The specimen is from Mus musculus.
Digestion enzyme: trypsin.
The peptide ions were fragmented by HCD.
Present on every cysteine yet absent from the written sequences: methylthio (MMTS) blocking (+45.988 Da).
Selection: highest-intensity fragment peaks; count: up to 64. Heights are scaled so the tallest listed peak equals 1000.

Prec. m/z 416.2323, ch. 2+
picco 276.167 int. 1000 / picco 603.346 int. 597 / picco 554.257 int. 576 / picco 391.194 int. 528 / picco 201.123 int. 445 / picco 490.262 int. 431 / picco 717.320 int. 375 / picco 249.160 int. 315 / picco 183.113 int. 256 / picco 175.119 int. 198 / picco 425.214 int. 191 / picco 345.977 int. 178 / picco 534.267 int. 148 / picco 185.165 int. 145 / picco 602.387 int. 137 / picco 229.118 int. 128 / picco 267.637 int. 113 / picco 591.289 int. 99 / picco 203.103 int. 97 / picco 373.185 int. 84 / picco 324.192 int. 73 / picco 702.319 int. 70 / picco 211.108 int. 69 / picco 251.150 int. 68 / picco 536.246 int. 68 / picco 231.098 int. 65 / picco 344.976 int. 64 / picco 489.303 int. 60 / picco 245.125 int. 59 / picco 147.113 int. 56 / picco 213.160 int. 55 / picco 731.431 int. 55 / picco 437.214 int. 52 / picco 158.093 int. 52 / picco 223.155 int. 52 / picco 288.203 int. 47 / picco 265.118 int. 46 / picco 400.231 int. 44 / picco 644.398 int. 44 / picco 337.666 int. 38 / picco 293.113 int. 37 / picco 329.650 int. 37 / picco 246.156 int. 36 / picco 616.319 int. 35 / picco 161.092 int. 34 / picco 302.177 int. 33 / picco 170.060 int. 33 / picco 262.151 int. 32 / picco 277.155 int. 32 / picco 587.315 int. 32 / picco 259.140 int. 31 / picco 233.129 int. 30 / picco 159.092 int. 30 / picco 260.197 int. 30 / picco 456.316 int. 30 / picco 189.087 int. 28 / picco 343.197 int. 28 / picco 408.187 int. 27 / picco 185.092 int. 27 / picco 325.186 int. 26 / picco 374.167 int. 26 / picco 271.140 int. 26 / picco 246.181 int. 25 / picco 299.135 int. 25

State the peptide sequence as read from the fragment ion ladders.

In neutral form, the 2+ precursor at m/z 416.2323 has a mass of 830.450 Da.

y ions, from the C-terminus, starting at water plus a proton (19.018):
y1 175.119: +156.101 = R
y2 276.167: +101.048 = T
y3 391.194: +115.027 = D
y4 490.262: +99.068 = V
y5 603.346: +113.084 = L/I
Intact peptide (MH+) less the final y ion: 228.11 = perhaps D + L/I, or E + V, or M + P (order unknown)

Combined: {228.11}LVDTR. These steps give only the mass of each gap. Mass does not tell L from I, so L stands for either.

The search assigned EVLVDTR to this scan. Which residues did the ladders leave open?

228.11 Da is EV, whose residues add up to 228.111.
The peptide's calculated mass is 830.450 Da.

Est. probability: 99%
Peak identities:
276.17: y2
603.35: y5
391.19: y3
201.12: a2
490.26: y4
175.12: y1
185.17: int VL-CO
229.12: b2
373.19: y3-H2O
324.19: b3-H2O
211.11: b2-H2O
213.16: int VL
158.09: y1-NH3
302.18: y5++
259.14: y2-NH3
343.20: y6-NH3++
374.17: y3-NH3